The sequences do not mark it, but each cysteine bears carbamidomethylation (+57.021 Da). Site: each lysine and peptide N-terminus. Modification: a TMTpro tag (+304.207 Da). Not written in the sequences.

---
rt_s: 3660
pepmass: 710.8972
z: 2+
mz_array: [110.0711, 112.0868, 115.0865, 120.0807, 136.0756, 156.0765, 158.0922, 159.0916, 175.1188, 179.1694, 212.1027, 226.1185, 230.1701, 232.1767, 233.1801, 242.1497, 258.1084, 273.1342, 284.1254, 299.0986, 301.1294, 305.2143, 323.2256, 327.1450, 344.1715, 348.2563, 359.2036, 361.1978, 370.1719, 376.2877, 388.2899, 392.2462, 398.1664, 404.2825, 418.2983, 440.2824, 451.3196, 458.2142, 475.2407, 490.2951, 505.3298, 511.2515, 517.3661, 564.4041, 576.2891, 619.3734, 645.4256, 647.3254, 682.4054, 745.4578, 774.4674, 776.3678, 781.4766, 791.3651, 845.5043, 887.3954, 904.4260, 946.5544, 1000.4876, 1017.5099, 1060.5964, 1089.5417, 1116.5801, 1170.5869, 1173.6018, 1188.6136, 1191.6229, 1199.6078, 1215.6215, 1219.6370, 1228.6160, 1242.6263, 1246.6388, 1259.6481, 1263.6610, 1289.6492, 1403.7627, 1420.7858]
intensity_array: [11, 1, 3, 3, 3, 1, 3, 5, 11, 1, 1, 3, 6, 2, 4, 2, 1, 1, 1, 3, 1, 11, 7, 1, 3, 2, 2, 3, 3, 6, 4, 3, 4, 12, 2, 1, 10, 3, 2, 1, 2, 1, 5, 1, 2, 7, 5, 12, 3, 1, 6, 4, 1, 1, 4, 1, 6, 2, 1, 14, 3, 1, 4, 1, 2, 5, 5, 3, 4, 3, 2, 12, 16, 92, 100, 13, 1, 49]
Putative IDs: {"VLQEATNWR": 0.99}
PTMs: only the fixed ones
Elemental formula: C57[13C]7H102N16[15N]2O18
Calculated monoisotopic mass: 1419.7795 Da
Intensity explained: 32%
Cleavages seen: 8 of 8
Protein's organism: Rattus norvegicus
Order not shown by the fragments: none
Fragment matches: imm R-NH3 112.0868, y1-NH3 158.0922, imm W 159.0916, y1 175.1188, intact tag 305.2143, y2-NH3 344.1715, y2 361.1978, a1 376.2877, b1 404.2825, y3-NH3 458.2142, y3 475.2407, b2 517.3661, y4 576.2891, b3 645.4256, y5 647.3254, b4 774.4674, y6 776.3678, b5 845.5043, y7-NH3 887.3954, y7 904.4260, b6 946.5544, y8-NH3 1000.4876, y8 1017.5099, b7 1060.5964, precursor 1420.7858

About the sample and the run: The sample derives from Rattus norvegicus. Conditions of this sample: material: hippocampus; time: aged (70 weeks old at start); tmt mix: ethanol gavage and water gavage rats; fraction: 17. Proteolysis: trypsin. Instrument | Q Exactive HF.